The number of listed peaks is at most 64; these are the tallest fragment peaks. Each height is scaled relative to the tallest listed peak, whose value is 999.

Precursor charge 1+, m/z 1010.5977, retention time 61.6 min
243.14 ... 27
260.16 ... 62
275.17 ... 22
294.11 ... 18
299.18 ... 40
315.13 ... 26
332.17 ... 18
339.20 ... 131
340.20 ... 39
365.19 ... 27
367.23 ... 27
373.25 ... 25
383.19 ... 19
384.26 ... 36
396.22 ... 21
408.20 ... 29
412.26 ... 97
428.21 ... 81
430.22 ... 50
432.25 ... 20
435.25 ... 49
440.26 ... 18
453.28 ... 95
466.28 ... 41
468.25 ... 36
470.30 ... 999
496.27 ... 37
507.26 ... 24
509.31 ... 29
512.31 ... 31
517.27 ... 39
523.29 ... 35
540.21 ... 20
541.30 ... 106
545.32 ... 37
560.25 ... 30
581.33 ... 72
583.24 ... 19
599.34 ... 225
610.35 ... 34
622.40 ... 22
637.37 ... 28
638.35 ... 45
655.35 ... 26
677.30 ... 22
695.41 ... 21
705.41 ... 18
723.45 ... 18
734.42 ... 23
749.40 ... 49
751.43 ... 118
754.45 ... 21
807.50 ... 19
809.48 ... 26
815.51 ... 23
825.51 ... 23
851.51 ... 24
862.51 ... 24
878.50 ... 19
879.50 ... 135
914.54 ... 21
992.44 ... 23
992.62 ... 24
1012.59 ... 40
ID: GQLIEPLQI
Est. probability: 0.99
Molecular formula: C46H79N11O14
Error: +9.5 ppm
Explained intensity: 68%
Backbone bonds with an ion: 7 of 8
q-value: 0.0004
From protein: Dual specificity mitogen-activated protein kinase kinase 5 (MAP2K5, Q13163)
Protein positions: 96-104
Species: Homo sapiens
Order not fixed by the main ion series: G1-Q2
Matched peaks: 243.14 int IE; 260.16 y2+; 299.18 b3+; 339.20 int PLQ; 373.25 y3+; 384.26 a4+; 412.26 b4+; 453.28 y4-NH3+; 468.25 int EPLQ; 470.30 y4+; 523.29 b5-H2O+; 541.30 b5+; 581.33 y5-H2O+; 599.34 y5+; 610.35 a6+; 638.35 b6+; 695.41 y6-NH3+; 723.45 a7+; 734.42 b7-NH3+; 751.43 b7+; 807.50 y7-H2O+; 825.51 y7+; 851.51 a8+; 879.50 b8+

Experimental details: The sample was sourced from Homo sapiens. Sample conditions: material: pancreatic islets; clinical group: non-diabetic donor; treatment: none (untreated); extract: HLA class I-bound peptides (W6/32 immunoprecipitation). No protease was used to prepare these peptides. Analysis was carried out on timsTOF SCP.